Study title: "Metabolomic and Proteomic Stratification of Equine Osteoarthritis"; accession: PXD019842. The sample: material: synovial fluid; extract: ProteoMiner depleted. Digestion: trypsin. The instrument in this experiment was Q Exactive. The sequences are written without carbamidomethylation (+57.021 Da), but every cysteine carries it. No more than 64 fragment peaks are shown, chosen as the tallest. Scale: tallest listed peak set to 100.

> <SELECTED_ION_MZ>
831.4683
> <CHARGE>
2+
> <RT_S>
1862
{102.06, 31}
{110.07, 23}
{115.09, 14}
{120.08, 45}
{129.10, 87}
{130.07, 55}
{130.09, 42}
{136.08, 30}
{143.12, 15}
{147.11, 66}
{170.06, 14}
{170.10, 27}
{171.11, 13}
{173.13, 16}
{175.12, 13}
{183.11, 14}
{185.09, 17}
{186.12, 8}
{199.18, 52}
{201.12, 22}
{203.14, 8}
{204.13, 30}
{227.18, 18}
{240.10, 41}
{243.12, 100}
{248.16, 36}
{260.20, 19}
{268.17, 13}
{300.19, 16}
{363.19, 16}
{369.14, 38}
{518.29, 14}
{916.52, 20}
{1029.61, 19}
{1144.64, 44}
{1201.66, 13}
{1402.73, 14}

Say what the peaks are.
y1 = 147.11, y2 = 260.20, y5 = 518.29, b2 = 171.11, b8 = 916.52, b9 = 1029.61, b10 = 1144.64, b11 = 1201.66, b13 = 1402.73, y1-H2O = 129.10, y1-NH3 = 130.09, a2 = 143.12, imm E = 102.06, imm F = 120.08

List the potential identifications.
LGSLRELFLDGNSIK (prob. 99%)